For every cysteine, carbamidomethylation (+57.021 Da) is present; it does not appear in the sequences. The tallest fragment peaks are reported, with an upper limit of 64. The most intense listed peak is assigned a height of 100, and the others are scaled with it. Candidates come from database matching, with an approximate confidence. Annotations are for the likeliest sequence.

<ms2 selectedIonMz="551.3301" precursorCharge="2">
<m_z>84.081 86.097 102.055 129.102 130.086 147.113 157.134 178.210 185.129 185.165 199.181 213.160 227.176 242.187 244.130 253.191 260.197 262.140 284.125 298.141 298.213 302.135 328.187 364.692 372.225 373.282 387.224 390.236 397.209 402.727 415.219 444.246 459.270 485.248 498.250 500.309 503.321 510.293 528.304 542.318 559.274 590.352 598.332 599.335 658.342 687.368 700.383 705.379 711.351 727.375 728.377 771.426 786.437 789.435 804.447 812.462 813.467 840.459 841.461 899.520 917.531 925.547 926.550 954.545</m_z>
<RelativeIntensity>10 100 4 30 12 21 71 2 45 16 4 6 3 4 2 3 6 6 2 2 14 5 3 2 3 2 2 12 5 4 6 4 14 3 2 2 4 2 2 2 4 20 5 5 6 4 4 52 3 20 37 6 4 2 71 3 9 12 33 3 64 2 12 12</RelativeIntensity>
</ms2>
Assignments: {"86.097": "immonium L/I", "804.447": "y(7)", "157.134": "a(2)", "917.531": "y(8)", "185.129": "b(2)", "129.102": "y(1)-H2O", "147.113": "y(1)", "459.270": "y(8)^2+", "298.213": "b(3)", "130.086": "y(1)-NH3", "84.081": "immonium K-NH3", "260.197": "y(2)", "199.181": "int IL-CO", "242.187": "y(2)-H2O", "786.437": "y(7)-H2O", "402.727": "y(7)^2+", "899.520": "y(8)-H2O", "227.176": "int IL", "500.309": "b(5)", "387.224": "int ALTT", "373.282": "y(3)"}
Putative peptide: IALTTNN(+0.98)ILK
Posterior probability: 55%
Other possibilities: IALTTN(+0.98)NILK (confidence 40%)
Measured neutral mass: 1100.646 Da

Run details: The sample derives from Borreliella burgdorferi. Experimental condition: run type: fraction series; strain: B31-5A4; extract: total proteome, high pH reversed-phase fractionation; fraction: fraction 1.